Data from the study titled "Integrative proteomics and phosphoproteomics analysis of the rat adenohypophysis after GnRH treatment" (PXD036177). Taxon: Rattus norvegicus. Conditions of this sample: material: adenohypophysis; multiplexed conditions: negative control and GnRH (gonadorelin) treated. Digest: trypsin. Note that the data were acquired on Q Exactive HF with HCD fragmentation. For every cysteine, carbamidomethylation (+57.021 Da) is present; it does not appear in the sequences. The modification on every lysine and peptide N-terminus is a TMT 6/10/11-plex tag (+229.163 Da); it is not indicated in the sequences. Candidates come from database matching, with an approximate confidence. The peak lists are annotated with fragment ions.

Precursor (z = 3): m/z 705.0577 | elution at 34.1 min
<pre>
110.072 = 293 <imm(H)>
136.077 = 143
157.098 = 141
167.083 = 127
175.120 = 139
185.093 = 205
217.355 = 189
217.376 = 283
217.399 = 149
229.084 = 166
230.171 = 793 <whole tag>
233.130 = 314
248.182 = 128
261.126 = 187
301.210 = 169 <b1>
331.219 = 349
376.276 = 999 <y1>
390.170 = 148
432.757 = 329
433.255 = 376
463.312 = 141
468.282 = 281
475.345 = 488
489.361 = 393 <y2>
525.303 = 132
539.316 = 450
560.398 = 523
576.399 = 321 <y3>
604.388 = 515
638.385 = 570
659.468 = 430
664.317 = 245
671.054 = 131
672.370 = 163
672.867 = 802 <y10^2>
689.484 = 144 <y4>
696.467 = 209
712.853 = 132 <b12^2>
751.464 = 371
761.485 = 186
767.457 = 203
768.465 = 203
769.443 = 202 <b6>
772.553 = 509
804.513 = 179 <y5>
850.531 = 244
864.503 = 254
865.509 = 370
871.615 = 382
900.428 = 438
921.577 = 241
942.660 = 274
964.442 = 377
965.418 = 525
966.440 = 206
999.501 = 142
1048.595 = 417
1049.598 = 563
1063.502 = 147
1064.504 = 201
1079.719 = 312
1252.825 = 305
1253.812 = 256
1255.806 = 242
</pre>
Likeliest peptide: APSVANVGSHCDLSLK
Reliability: 0.90
Chemical formula: C85[13C]8H155N23[15N]2O28S
Mass error: +5.2 ppm
Bond coverage: 7 of 15
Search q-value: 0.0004
Organism: Rattus norvegicus
Measured neutral mass: 2112.151 Da
Order taken from the database: P2-N6, V7-C11
Probably mixed in: THAVLVALK, charge 2, m/z 705.47; its peaks: b2 468.282, b3 539.316, b4 638.385, y4 659.468, y5 772.553, b7 921.577, y7 942.660, y8 1079.719